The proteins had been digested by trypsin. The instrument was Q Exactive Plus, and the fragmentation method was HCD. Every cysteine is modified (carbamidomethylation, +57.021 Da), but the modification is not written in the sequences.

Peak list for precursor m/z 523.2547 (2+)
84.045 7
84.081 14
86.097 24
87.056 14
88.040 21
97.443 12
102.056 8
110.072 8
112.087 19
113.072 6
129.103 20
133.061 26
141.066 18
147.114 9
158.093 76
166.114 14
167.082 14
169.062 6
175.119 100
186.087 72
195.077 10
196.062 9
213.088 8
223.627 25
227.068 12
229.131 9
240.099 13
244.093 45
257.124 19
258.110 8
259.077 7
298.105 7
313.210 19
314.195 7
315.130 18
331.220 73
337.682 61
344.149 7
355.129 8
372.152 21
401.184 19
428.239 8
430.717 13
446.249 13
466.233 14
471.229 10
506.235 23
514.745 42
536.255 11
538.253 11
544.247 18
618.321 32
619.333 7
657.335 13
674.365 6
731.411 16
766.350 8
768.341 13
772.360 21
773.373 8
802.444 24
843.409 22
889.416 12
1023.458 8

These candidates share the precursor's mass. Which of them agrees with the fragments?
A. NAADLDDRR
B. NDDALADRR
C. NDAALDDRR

A: NAADLDDRR.

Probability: 99%
Interpreted peaks: y1 175.119, a2 158.093, y2 331.220, b2 186.087, y5 2+ 337.682, p-NH3 2+ 514.745, imm. L/I 86.097, b4 372.152, y6-NH3 772.360, imm. D 88.040, imm. R-NH3 112.087, b3 257.124, y2-H2O 313.210, y4-NH3 544.247, y8 2+ 466.233, a1 87.056, y3 446.249, y7 2+ 430.717, b3-NH3 240.099, y5-NH3 657.335, a3 229.131, b4-NH3 355.129, y3-H2O 428.239, internal-AAD 258.110, y2-NH3 314.195, y5 674.365, b2-NH3 169.062